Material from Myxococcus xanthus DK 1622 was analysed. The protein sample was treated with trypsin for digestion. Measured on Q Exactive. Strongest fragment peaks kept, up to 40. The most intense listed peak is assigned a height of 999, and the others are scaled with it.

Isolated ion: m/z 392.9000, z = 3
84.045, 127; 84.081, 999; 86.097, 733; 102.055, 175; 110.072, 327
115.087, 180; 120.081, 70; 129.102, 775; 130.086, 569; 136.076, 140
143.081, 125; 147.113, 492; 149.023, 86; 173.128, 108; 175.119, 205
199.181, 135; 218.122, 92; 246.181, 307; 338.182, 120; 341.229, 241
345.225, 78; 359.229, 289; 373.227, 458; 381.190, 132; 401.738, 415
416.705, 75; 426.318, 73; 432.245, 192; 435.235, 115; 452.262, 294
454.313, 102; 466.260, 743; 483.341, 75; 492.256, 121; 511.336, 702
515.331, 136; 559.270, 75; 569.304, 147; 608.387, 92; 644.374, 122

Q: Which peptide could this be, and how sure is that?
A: RLALGPHGEVK
Reliability: 99%

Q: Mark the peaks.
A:
  147.11 y1 +K
  246.18 y2 +V
  432.25 y4 +GE
  569.30 y5 +H
  341.23 b3 +RLA
  454.31 b4 +L
  511.34 b5 +G
  608.39 b6 +P
  373.23 b7++ +H
  401.74 b8++ +G
  466.26 b9++ +E
  129.10 y1-H2O
  130.09 y1-NH3
  426.32 a4
  483.34 a5
  84.05 immonium E-H2O
  84.08 immonium K-NH3
  86.10 immonium L/I
  102.06 immonium E
  110.07 immonium H

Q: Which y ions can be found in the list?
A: y1, y2, y4 and y5.

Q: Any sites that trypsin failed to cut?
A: After R1; 1 in total.

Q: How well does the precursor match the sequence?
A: m/z calculated: 392.8998. Resulting error: +0.6 ppm.